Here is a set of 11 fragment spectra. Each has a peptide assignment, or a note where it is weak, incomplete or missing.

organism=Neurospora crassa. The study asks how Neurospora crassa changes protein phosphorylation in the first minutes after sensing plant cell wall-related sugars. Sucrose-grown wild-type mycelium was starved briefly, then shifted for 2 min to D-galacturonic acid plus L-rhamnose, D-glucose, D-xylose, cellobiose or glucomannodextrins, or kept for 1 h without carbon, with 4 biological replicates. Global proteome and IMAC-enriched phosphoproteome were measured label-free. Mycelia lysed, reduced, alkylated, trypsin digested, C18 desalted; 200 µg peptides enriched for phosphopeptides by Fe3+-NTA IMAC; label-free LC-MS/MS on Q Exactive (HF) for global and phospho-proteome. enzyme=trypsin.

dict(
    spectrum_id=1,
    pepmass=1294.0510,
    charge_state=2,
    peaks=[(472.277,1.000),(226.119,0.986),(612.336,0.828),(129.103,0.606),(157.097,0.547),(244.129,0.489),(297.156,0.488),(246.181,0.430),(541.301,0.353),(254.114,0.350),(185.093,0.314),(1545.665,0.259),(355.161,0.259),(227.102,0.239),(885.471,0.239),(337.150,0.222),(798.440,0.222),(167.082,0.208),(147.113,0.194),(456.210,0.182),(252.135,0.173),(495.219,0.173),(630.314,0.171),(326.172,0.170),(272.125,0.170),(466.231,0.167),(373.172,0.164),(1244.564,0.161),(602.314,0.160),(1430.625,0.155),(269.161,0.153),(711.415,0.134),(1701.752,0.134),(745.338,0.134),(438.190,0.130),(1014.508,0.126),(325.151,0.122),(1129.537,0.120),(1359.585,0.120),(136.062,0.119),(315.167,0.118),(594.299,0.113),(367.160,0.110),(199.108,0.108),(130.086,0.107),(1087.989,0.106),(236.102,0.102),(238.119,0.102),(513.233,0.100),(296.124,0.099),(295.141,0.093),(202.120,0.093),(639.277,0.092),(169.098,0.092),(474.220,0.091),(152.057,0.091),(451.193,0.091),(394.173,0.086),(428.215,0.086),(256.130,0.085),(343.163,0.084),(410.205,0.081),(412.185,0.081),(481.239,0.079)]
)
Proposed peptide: GVSAPSSTTGVDADDDESSVAS[+79.9663]PEVK (very strong, 99%)
PTMs: phosphorylation on S22; Calculated monoisotopic mass: 2586.0858 Da; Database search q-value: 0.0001; Observed mass: 2586.087 Da
Peak assignments:
147.11,y1
246.18,y2
472.28,y4
639.28,y5
157.10,b2
244.13,b3
315.17,b4
130.09,y1-17
541.30,y5-98
612.34,y6-98
798.44,y8-98
885.47,y9-98
1014.51,y10-98
1129.54,y11-98
1244.56,y12-98
1359.59,y13-98
1430.63,y14-98
1545.67,y15-98
1701.75,y17-98
1087.99,y22-98^2+
226.12,b3-18
297.16,b4-18
481.24,b6-18
129.10,a2
167.08,internal PS-18
169.10,internal AP
185.09,internal PS
199.11,internal PE-28
227.10,internal PE
238.12,internal SAP-18
254.11,internal PSS-18
256.13,internal SAP
272.13,internal PSS
326.17,internal PEV
343.16,internal SAPS
373.17,internal PSST
474.22,internal PSSTT

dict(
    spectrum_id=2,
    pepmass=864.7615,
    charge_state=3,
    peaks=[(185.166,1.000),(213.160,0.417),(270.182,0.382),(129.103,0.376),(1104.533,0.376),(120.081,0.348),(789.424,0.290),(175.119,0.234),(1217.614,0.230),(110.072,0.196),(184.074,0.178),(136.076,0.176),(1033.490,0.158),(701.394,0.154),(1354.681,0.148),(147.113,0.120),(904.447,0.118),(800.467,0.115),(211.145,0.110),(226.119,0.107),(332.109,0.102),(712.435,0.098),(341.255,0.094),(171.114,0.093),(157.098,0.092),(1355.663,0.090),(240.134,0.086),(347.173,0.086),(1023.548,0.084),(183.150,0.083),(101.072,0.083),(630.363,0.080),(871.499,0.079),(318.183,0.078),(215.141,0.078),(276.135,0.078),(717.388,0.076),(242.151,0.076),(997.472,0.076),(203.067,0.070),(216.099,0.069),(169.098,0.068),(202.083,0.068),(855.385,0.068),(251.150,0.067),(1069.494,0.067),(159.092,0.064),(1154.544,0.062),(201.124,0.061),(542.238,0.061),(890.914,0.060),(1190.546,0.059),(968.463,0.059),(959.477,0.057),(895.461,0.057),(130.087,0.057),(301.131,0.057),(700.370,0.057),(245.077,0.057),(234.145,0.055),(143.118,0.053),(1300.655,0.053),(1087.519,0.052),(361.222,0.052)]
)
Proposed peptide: IVGVSDELFDYHLAEDGSGQVVSR (strong, 90%)
PTMs: none; Calculated monoisotopic mass: 2591.2504 Da; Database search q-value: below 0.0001; Observed mass: 2591.263 Da
Peak assignments:
175.12,y1
361.22,y3
789.42,y8
904.45,y9
1033.49,y10
1104.53,y11
1217.61,y12
1354.68,y13
1190.55,y22^2+
213.16,b2
270.18,b3
1087.52,y11-17
185.17,a2
129.10,internal VG-28
157.10,internal VG
184.07,internal GSG-18
202.08,internal GSG
203.07,internal SD
245.08,internal DE
251.15,internal HL
301.13,internal YH
332.11,internal SDE
101.07,imm(Q)
110.07,imm(H)
120.08,imm(F)
136.08,imm(Y)

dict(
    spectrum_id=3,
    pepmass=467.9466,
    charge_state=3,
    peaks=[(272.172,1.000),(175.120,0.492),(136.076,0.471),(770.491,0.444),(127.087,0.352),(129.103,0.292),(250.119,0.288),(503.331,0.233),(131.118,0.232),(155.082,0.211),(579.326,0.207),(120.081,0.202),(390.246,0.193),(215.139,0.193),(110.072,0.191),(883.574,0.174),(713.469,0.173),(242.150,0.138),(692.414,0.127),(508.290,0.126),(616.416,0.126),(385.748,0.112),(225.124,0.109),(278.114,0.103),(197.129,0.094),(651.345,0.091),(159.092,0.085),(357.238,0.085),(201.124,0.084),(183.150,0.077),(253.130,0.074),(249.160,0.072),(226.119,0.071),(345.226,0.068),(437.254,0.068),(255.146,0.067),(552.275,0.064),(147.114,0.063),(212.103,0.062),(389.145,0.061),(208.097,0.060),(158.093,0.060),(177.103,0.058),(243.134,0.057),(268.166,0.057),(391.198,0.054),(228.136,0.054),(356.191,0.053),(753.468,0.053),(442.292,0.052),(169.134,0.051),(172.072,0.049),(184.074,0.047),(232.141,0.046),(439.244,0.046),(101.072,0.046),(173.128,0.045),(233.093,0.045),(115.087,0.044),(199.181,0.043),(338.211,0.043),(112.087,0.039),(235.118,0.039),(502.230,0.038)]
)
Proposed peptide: LQNYLGPLISKR (very strong, 99%)
PTMs: none; Calculated monoisotopic mass: 1400.8140 Da; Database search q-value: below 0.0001; Observed mass: 1400.818 Da
Peak assignments:
175.12,y1
390.25,y3
503.33,y4
616.42,y5
713.47,y6
357.24,y6^2+
770.49,y7
385.75,y7^2+
883.57,y8
442.29,y8^2+
242.15,b2
356.19,b3
158.09,y1-17
753.47,y7-17
225.12,b2-17
502.23,b4-17
268.17,internal LGP
391.20,internal NYL
101.07,imm(Q)
112.09,imm(R-17)
136.08,imm(Y)

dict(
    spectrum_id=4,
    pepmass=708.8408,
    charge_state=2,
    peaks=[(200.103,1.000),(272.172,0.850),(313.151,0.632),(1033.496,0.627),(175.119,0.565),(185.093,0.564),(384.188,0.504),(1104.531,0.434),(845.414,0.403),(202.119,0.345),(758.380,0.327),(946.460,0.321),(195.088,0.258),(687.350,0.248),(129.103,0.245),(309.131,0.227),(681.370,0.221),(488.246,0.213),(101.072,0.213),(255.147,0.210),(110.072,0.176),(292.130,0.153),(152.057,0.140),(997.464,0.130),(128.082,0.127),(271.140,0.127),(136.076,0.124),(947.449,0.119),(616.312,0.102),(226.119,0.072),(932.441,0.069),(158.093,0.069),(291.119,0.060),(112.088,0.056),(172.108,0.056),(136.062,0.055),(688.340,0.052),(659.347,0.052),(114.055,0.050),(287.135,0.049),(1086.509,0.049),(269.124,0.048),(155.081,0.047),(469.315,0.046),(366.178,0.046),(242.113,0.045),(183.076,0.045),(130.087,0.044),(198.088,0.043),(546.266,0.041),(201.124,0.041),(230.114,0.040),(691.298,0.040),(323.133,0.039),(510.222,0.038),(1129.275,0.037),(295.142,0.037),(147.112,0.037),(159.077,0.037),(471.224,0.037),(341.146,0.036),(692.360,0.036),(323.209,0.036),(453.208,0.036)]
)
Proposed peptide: [+42.0106]-AAQASTSAAQSEPR (very strong, 99%)
PTMs: acetylation on the N-terminus; Calculated monoisotopic mass: 1415.6641 Da; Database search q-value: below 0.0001; Observed mass: 1415.667 Da
Peak assignments:
175.12,y1
272.17,y2
488.25,y4
616.31,y5
687.35,y6
758.38,y7
845.41,y8
946.46,y9
1033.50,y10
1104.53,y11
114.06,b1
185.09,b2
313.15,b3
384.19,b4
471.22,b5
158.09,y1-17
255.15,y2-17
1086.51,y11-18
295.14,b3-18
366.18,b4-18
453.21,b5-18
159.08,internal AS
172.11,internal AQ-28
200.10,internal AQ
230.11,internal SAA
269.12,internal QAS-18
271.14,internal AQA
287.14,internal QAS
101.07,imm(Q)
112.09,imm(R-17)

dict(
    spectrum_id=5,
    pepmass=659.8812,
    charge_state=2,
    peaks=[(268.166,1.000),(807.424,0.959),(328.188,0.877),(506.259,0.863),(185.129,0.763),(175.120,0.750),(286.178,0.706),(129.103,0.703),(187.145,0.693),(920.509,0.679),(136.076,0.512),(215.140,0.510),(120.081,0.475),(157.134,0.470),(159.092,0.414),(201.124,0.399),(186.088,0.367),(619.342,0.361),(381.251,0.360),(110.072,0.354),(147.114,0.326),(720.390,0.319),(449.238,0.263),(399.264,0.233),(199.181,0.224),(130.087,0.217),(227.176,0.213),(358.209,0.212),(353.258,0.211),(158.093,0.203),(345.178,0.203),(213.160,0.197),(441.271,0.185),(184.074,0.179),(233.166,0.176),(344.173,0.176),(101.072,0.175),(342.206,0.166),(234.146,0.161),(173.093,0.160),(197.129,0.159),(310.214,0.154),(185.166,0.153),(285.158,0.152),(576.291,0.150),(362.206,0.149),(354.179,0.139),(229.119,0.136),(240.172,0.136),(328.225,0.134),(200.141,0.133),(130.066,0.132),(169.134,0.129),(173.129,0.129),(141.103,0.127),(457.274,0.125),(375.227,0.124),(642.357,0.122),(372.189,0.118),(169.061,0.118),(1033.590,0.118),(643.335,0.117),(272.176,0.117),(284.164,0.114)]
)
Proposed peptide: LATLLSTIGSQSK (very strong, 99%)
PTMs: none; Calculated monoisotopic mass: 1317.7504 Da; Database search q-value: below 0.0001; Observed mass: 1317.748 Da
Peak assignments:
147.11,y1
234.15,y2
362.21,y3
449.24,y4
506.26,y5
619.34,y6
720.39,y7
807.42,y8
920.51,y9
1033.59,y10
185.13,b2
286.18,b3
399.26,b4
129.10,y1-18
130.09,y1-17
345.18,y3-17
268.17,b3-18
381.25,b4-18
157.13,a2
173.09,internal AT
173.13,internal LS-28
187.15,internal TL-28
197.13,internal TL-18
199.18,internal LL-28
201.12,internal LS
215.14,internal TL
227.18,internal LL
310.21,internal TLL-18
328.23,internal TLL
101.07,imm(Q)

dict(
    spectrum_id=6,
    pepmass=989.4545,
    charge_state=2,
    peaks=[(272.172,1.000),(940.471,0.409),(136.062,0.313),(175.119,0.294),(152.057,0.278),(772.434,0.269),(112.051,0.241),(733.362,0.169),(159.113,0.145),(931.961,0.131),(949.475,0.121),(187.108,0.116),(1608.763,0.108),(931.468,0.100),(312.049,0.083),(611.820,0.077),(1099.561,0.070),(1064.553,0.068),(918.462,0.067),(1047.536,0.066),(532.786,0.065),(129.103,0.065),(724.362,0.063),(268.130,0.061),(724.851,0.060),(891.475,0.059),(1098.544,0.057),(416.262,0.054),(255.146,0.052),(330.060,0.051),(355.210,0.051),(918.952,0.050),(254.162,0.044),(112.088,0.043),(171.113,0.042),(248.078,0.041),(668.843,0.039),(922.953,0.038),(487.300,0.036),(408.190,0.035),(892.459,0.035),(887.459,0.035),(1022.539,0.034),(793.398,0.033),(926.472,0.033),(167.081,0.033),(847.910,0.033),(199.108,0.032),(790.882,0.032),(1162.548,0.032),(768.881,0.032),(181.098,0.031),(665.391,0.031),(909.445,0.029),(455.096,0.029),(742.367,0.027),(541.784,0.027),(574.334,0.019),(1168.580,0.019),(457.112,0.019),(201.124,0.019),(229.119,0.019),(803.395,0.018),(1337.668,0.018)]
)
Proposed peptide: SVIDENGTPTSNGPRT[+79.9663]PR (very strong, 98%)
PTMs: phosphorylation on T16; Calculated monoisotopic mass: 1976.8953 Da; Observed mass: 1976.894 Da
Peak assignments:
175.12,y1
272.17,y2
1162.55,y10
187.11,b2
254.16,y2-18
255.15,y2-17
355.21,y3-98
665.39,y6-98
1064.55,y10-98
532.79,y10-98^2+
611.82,y12-98^2+
668.84,y13-98^2+
733.36,y14-98^2+
790.88,y15-98^2+
1608.76,b16-98
159.11,a2
940.47,parent-98^2+
171.11,internal TP-28
181.10,internal TP-18
199.11,internal TP
201.12,internal ID-28
229.12,internal ID
112.09,imm(R-17)

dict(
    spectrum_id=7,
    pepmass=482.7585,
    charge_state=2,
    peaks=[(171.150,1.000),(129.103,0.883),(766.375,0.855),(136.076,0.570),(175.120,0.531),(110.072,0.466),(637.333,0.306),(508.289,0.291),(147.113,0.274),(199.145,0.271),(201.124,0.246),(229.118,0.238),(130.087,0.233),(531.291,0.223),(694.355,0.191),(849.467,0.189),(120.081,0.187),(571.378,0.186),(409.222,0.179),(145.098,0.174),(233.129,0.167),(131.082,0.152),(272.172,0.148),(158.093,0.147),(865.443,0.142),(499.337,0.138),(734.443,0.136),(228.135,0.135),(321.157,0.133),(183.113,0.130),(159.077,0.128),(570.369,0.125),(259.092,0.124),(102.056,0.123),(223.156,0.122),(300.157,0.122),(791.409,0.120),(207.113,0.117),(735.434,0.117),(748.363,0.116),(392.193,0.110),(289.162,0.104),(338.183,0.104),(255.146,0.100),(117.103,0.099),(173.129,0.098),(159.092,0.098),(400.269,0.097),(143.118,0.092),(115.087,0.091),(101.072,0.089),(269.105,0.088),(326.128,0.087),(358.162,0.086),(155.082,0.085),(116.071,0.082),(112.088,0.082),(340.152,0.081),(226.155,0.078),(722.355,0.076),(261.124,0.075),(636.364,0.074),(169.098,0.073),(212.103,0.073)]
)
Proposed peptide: VVEEVAYR (very strong, 99%)
PTMs: none; Calculated monoisotopic mass: 963.5025 Da; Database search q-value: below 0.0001; Observed mass: 963.502 Da
Peak assignments:
175.12,y1
338.18,y2
409.22,y3
508.29,y4
637.33,y5
766.38,y6
865.44,y7
199.15,b2
158.09,y1-17
321.16,y2-17
392.19,y3-17
748.36,y6-18
171.15,a2
300.16,internal EVA
340.15,internal VEE-18
358.16,internal VEE
102.06,imm(E)
112.09,imm(R-17)
136.08,imm(Y)

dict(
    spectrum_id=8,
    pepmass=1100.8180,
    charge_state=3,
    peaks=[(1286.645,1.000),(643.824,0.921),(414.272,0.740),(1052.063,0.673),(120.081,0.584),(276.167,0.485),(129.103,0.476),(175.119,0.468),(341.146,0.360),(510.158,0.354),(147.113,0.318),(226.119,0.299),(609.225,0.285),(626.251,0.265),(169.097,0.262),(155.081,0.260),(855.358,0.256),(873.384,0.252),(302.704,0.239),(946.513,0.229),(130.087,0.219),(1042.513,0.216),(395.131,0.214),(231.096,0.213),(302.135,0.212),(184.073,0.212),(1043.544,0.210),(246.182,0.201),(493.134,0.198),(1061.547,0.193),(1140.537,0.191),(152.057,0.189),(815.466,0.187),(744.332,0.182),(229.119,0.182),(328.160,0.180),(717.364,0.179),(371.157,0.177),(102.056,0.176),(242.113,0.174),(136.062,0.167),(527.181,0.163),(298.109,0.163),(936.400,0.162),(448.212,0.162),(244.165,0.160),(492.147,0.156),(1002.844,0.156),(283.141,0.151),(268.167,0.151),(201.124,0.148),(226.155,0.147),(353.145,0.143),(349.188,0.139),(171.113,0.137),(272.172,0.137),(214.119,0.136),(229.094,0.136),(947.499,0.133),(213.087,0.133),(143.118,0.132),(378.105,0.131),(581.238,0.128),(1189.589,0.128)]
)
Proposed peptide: GGS[+79.9663]NNDVNNVEVESATEAFPGADMGSKEPAVK (weak, 60%); alternatively GGSNNDVNNVEVES[+79.9663]ATEAFPGADMGSKEPAVK (very weak, 15%); alternatively GGSNNDVNNVEVESAT[+79.9663]EAFPGADMGSKEPAVK (very weak, 15%)
Observed mass: 3299.432 Da
Peak assignments for the leading candidate:
147.11,y1
246.18,y2
414.27,y4
815.47,y8
946.51,y9
1061.55,y10
1189.59,y12
1286.65,y13
643.82,y13^2+
717.36,y14^2+
129.10,y1-18
130.09,y1-17
184.07,b3-98
527.18,b6-98
626.25,b7-98
226.12,internal PGA
268.17,internal PAV
302.14,internal ATE
328.16,internal VNN
341.15,internal PGAD
102.06,imm(E)
120.08,imm(F)

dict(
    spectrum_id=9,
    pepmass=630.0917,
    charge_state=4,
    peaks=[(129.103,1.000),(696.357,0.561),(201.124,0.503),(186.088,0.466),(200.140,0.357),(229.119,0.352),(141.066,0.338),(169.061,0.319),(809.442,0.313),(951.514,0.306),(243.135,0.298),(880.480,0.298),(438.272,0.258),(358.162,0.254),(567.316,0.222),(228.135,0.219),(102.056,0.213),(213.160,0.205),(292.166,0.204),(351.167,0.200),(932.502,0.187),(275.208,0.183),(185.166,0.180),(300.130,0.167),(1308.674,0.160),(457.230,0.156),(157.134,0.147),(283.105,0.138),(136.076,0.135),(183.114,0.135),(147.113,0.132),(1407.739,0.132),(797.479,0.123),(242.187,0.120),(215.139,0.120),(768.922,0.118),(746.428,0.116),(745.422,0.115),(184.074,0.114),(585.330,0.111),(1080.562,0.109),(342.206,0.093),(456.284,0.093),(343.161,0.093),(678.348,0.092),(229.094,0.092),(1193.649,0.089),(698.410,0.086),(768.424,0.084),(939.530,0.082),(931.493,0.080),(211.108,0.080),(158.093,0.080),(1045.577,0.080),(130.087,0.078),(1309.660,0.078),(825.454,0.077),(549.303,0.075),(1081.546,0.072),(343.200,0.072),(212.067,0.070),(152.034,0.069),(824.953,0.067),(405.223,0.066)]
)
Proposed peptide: ANNLDLEVIKVDLEAAIEEYKK (very strong, 99%)
PTMs: none; Calculated monoisotopic mass: 2516.3374 Da; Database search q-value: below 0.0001; Observed mass: 2516.338 Da
Peak assignments:
147.11,y1
275.21,y2
438.27,y3
567.32,y4
696.36,y5
809.44,y6
405.22,y6^2+
880.48,y7
951.51,y8
1080.56,y9
1193.65,y10
1308.67,y11
1407.74,y12
768.42,y13^2+
824.95,y14^2+
186.09,b2
300.13,b3
129.10,y1-18
130.09,y1-17
549.30,y4-18
678.35,y5-18
169.06,b2-17
283.11,b3-17
158.09,a2
342.21,internal LDL
343.16,internal NLD
343.20,internal KVD
358.16,internal DLE
456.28,internal IKVD
457.23,internal DLEV
102.06,imm(E)
136.08,imm(Y)
768.92,y13^2+ isotope
825.45,y14^2+ isotope

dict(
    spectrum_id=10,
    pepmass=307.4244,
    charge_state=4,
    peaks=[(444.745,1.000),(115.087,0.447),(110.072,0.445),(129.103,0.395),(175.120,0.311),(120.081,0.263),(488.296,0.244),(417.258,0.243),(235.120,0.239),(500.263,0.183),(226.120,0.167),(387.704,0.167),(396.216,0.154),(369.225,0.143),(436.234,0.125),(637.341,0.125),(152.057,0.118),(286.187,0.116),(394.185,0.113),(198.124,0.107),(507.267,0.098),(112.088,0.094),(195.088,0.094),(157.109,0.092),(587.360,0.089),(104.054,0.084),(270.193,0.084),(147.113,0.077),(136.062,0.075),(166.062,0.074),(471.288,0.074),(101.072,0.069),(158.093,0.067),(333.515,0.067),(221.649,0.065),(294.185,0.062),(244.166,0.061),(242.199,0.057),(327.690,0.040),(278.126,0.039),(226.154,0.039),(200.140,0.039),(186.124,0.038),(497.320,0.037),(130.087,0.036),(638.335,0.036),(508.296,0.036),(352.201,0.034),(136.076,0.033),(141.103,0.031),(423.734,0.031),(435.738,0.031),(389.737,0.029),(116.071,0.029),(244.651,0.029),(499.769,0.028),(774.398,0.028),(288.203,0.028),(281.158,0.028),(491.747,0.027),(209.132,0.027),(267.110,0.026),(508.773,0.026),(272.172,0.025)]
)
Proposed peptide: LPQPHERPPR (very strong, 99%)
PTMs: none; Calculated monoisotopic mass: 1225.6680 Da; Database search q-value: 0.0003; Observed mass: 1225.668 Da
Peak assignments:
175.12,y1
272.17,y2
369.23,y3
327.69,y5^2+
396.22,y6^2+
444.75,y7^2+
508.77,y8^2+
157.11,y1-18
158.09,y1-17
352.20,y3-17
508.30,y4-17
637.34,y5-17
774.40,y6-17
387.70,y6-17^2+
435.74,y7-18^2+
436.23,y7-17^2+
499.77,y8-18^2+
500.26,y8-17^2+
198.12,internal PQ-28
226.12,internal PQ
235.12,internal PH
267.11,internal HE
101.07,imm(Q)
110.07,imm(H)
112.09,imm(R-17)

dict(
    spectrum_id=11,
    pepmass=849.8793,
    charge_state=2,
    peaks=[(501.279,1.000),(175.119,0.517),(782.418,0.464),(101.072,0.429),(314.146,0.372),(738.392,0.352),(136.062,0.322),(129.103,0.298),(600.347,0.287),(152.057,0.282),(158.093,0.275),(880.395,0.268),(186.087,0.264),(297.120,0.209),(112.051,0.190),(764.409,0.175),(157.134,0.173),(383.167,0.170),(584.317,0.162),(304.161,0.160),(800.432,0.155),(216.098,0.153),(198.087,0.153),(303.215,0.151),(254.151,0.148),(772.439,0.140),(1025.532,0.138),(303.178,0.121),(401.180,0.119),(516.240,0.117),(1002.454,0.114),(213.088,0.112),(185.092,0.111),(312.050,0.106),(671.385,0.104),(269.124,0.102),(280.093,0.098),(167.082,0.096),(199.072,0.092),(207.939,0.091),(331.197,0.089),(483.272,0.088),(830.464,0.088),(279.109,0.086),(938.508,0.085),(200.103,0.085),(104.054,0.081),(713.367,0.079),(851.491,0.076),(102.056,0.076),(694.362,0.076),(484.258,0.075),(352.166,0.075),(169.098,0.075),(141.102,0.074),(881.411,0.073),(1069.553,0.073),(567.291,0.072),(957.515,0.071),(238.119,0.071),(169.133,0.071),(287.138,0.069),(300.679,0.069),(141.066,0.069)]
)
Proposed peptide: NAQSMSSLPTT[+79.9663]PTQR (moderate, 80%); alternatively NAQSMSSLPT[+79.9663]TPTQR (very weak, 5%); alternatively NAQSMSS[+79.9663]LPTTPTQR (very weak, 5%)
Observed mass: 1697.744 Da
Peak assignments for the leading candidate:
175.12,y1
303.18,y2
501.28,y4
880.40,y7
186.09,b2
314.15,b3
401.18,b4
483.27,y4-18
584.32,y5-98
782.42,y7-98
297.12,b3-17
383.17,b4-18
158.09,a2
198.09,internal QS-18
200.10,internal AQ
216.10,internal QS
269.12,internal AQS-18
287.14,internal AQS
101.07,imm(Q)
104.05,imm(M)